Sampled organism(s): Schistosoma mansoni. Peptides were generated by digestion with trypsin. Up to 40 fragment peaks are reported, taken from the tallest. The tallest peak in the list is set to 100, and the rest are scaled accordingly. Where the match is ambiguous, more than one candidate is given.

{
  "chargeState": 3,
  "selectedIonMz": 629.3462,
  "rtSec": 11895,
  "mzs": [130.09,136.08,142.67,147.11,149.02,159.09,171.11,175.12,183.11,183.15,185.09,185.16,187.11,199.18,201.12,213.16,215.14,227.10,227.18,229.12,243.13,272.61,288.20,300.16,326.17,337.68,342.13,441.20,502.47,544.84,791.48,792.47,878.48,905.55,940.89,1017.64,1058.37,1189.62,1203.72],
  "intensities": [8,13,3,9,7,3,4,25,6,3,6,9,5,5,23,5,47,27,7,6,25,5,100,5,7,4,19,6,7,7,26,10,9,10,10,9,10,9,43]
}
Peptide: LEDPEVDAILKFIDLR [90%]
Modified residues: none
Calculated monoisotopic mass: 1885.0197 Da
Backbone bonds with an ion: 7 of 15
Interpreted peaks: 175.12 y1, 199.18 int IL-CO, 201.12 int EV-CO, 215.14 a2, 227.10 int PE, 227.18 int IL, 229.12 int EV, 243.13 b2, 288.20 y2, 300.16 int DAI, 326.17 int PEV, 342.13 int EDP, 441.20 int DPEV, 544.84 y9^2, 791.48 y6, 878.48 y15-NH3^2, 1017.64 y8, 1203.72 y10